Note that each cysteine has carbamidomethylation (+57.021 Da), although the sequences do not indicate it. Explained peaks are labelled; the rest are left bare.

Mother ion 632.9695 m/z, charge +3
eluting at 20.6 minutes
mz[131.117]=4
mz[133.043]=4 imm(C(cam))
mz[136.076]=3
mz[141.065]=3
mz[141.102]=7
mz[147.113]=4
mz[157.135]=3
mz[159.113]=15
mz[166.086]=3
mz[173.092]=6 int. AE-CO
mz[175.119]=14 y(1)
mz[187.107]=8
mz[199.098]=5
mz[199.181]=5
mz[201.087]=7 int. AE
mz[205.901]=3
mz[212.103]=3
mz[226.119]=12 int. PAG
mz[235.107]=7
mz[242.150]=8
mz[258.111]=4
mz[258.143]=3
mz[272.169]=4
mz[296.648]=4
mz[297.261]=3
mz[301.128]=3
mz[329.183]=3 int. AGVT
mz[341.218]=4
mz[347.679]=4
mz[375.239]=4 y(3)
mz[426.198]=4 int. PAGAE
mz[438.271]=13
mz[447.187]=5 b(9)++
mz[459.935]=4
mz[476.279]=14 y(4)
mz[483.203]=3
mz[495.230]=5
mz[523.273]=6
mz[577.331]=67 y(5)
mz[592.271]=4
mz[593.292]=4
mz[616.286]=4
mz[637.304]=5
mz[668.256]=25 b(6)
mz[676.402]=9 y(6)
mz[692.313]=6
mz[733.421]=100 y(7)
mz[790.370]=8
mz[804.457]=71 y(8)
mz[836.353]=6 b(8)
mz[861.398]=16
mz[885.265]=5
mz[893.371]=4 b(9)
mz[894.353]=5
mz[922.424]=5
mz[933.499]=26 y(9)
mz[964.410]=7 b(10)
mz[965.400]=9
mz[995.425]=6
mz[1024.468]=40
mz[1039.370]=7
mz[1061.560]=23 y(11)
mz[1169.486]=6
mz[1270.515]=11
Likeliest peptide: GQHNACPAGAEAGVTTSIR
Confidence: 99%
Mods: only the fixed ones
Chemical formula: C76H125N27O28S
Monoisotopic mass: 1895.8908 Da
Backbone bonds with an ion: 11 of 18
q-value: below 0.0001
From protein: CP-type G domain-containing protein (SMACR_02797, A0A8S8ZZ20)
Location: 332-350
Taxon: Sordaria macrospora

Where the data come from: The sample was taken from Sordaria macrospora. Recorded for this sample: strain: R19027 (wild type); genotype: wild type; genome: PRJNA391581; material: mycelium; time: 7 days; medium: BMM liquid medium; method: trypsin digestion, pH 8. The digest was prepared with trypsin.